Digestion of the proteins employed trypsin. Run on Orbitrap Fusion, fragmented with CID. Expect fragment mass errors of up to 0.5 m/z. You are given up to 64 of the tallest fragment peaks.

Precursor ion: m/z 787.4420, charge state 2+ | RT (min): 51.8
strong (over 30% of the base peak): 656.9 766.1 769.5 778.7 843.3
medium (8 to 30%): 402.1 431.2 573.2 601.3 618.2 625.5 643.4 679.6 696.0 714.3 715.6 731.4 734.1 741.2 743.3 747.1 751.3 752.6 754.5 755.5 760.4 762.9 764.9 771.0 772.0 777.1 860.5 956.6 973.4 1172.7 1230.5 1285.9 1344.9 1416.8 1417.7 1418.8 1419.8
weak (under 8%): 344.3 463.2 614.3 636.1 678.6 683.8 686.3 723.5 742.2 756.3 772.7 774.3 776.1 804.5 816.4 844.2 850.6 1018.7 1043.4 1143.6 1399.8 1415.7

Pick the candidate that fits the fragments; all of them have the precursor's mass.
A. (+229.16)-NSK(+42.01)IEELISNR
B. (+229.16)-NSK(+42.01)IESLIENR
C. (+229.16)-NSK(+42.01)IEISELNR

C, sequence (+229.16)-NSK(+42.01)IEISELNR. How many b and y ions does each candidate match? 13 for A, 14 for B and 18 for C.

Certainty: 99%
Interpreted peaks:
778.7: parent-H2O 2+
843.3: b5
731.4: y6
956.6: b6
714.3: b4
860.5: y7
601.3: b3
402.1: y3
1172.7: b8
973.4: y8
1230.5: y10
618.2: y5
573.2: a3
643.4: b9 2+
431.2: b2
1143.6: y9
1043.4: b7
344.3: b1
844.2: b5 M+1
1399.8: b10
686.3: a4